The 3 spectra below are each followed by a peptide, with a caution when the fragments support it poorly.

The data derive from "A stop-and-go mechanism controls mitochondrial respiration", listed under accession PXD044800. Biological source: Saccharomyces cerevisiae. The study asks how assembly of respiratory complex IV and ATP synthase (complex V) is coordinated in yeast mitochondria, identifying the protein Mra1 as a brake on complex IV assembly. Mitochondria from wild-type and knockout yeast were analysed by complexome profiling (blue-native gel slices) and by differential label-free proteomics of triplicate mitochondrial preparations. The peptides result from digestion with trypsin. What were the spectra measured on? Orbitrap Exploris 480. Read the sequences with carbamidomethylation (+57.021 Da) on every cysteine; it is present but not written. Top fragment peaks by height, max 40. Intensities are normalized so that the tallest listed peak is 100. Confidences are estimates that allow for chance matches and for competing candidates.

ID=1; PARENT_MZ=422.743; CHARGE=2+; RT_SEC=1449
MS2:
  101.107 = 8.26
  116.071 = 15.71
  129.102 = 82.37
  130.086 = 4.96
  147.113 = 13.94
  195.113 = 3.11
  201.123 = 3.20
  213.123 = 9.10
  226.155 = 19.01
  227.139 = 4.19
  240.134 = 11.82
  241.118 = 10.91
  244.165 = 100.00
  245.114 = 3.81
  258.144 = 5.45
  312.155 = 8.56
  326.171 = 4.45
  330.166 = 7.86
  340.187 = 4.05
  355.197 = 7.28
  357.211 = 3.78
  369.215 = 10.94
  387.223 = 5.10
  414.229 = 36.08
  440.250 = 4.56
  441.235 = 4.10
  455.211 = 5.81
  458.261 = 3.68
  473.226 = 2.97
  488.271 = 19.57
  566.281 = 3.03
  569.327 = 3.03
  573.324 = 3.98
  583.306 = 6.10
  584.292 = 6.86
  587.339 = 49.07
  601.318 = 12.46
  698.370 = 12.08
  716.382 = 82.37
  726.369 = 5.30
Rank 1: KEVTE[Methyl]PK (90%)
Ion assignments: a1 at 101.107, y1-H2O at 129.102, y1-NH3 at 130.086, y1 at 147.113, internal VT at 201.123, y2-H2O at 226.155, y2-NH3 at 227.139, b2-H2O at 240.134, b2-NH3 at 241.118, y2 at 244.165, internal TE[Methyl] at 245.114, b2 at 258.144, internal EVT-H2O at 312.155, internal EVT at 330.166, b3-NH3 at 340.187, b3 at 357.211, y3-H2O at 369.215, y3 at 387.223, precursor-NH3++ at 414.229, b4-H2O at 440.250, b4-NH3 at 441.235, b4 at 458.261, internal EVTE[Methyl] at 473.226, y4 at 488.271, y5-H2O at 569.327, a5 at 573.324, b5-H2O at 583.306, b5-NH3 at 584.292, y5 at 587.339, b5 at 601.318, b6 at 698.370, y6 at 716.382

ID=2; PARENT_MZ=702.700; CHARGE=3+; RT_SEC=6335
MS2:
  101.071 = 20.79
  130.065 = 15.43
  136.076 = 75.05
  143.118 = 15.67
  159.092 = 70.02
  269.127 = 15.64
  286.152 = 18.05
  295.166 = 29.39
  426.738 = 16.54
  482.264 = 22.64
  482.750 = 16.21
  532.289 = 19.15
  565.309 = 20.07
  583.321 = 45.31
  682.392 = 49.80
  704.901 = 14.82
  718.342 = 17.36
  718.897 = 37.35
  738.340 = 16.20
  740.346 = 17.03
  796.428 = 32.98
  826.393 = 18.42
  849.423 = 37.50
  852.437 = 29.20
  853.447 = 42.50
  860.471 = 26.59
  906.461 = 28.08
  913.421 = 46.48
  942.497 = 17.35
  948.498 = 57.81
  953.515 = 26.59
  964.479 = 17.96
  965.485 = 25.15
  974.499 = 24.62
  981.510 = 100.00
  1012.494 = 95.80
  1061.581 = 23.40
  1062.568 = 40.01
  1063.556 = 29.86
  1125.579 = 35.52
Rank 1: ERPVTVNGQIVSRPMM[Oxidation]YL (50%); or ERPVTVNGQIVSRPM[Oxidation]MYL (50%)
Ion assignments, taking the likeliest candidate: imm(Q) at 101.071, imm(Y) at 136.076, b2-NH3 at 269.127, b2 at 286.152, y2 at 295.166, b4 at 482.264, b9-NH3++ at 482.750, b5-H2O at 565.309, b5 at 583.321, b6 at 682.392, b13++ at 718.897, b7 at 796.428, y6 at 826.393, y7-CH4SO at 849.423, b8 at 853.447, b16++ at 906.461, y7 at 913.421, y8-CH4SO at 948.498, a9 at 953.515, b9-NH3 at 964.479, b9 at 981.510, y8 at 1012.494, y9-CH4SO at 1061.581, y9 at 1125.579

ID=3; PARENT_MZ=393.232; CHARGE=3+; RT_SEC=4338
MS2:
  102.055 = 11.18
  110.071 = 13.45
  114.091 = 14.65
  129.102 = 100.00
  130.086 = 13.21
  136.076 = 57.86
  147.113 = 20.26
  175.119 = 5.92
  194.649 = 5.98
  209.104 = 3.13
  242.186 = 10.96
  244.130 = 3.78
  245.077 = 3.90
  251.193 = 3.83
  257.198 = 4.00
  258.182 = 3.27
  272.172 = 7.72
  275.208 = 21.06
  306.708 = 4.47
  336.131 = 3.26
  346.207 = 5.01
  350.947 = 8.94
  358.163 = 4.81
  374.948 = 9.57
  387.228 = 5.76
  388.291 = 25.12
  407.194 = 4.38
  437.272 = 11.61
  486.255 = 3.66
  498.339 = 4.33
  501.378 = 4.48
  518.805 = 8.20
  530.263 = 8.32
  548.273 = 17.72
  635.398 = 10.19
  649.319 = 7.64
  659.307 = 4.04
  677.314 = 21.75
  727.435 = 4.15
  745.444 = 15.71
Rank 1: [Formyl]-LYKDEIIKK (90%)
Ion assignments: imm(E) at 102.055, a1 at 114.091, y1-H2O at 129.102, y1-NH3 at 130.086, imm(Y) at 136.076, y1 at 147.113, y3++ at 194.649, internal IK at 242.186, internal KD at 244.130, internal DE at 245.077, y4++ at 251.193, y2-H2O at 257.198, y2-NH3 at 258.182, y2 at 275.208, y5-H2O++ at 306.708, y8+++ at 346.207, internal DEI at 358.163, precursor-H2O+++ at 387.228, y3 at 388.291, internal YKD at 407.194, y7++ at 437.272, internal KDEI at 486.255, y4 at 501.378, y8++ at 518.805, b4-H2O at 530.263, b4 at 548.273, a5 at 649.319, b5-H2O at 659.307, b5 at 677.314, y6-H2O at 727.435, y6 at 745.444